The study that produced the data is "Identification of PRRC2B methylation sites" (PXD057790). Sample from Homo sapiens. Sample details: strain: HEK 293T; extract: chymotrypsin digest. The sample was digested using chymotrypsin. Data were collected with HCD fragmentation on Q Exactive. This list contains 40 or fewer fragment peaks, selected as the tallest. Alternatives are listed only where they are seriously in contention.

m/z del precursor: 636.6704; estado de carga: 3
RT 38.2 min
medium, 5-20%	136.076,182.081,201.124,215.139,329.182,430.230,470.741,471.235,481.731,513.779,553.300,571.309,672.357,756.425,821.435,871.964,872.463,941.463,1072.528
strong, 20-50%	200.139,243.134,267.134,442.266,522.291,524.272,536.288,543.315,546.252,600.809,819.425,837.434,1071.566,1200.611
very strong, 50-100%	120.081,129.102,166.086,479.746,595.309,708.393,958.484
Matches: {"KKLQEESDLELAKETF": "confident, 99%"}
Modified residues: none | Molecular formula: C84H138N20O30 | Calculated mass: 1906.9888 Da | Precursor mass error: +0.3 ppm | Cleavages seen: 9 of 15 | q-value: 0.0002 | Neutral mass: 1906.989 Da
Fragment ions: y1 = 166.086, y2 = 267.134, y4 = 524.272, y5 = 595.309, y6 = 708.393, y7 = 837.434, b2 2+ = 129.102, b6 = 756.425, b8 = 958.484, b8 2+ = 479.746, b9 = 1071.566, b9 2+ = 536.288, b10 = 1200.611, b10 2+ = 600.809, b14 2+ = 821.435, b15 2+ = 871.964, y7-H2O = 819.425, b8-NH3 = 941.463, b8-H2O 2+ = 470.741, b8-NH3 2+ = 471.235, int. AK = 200.139, int. LE-CO = 215.139, int. LE = 243.134, int. AKE = 329.182, int. AKET = 430.230, int. ELAK = 442.266, immonium F = 120.081, b15 2+ iso1 = 872.463